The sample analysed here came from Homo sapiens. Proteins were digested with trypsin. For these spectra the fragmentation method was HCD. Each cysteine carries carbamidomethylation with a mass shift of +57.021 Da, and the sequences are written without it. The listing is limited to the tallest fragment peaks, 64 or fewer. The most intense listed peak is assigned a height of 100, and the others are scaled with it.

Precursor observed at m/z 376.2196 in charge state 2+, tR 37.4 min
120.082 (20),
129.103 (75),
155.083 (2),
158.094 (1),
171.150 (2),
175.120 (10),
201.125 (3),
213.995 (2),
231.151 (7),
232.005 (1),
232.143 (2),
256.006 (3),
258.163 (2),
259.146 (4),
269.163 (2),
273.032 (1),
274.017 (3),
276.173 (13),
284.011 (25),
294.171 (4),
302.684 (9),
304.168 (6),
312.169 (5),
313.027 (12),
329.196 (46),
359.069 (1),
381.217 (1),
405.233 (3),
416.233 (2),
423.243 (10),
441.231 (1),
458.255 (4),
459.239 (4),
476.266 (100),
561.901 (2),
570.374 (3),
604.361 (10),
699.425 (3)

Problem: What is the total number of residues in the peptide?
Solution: Residues: 6.

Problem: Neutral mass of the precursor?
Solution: Multiplying (m/z − 1.00728) by 2 gives a neutral mass of 750.425 Da.

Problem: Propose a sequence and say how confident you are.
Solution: FKFPGR
Chance of being right: 0.99

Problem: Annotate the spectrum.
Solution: {"y4": 476.266, "y3": 329.196, "imm(F)": 120.082, "b2": 276.173, "y1": 175.120, "y5": 604.361, "b3": 423.243, "y5²⁺": 302.684, "y3-NH3": 312.169, "y4-H2O": 458.255, "y4-NH3": 459.239, "y5-NH3²⁺": 294.171, "b2-NH3": 259.146, "b3-H2O": 405.233, "y2": 232.143, "int. PG": 155.083, "b2-H2O": 258.163, "y1-NH3": 158.094}

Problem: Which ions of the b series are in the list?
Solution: b2 and b3.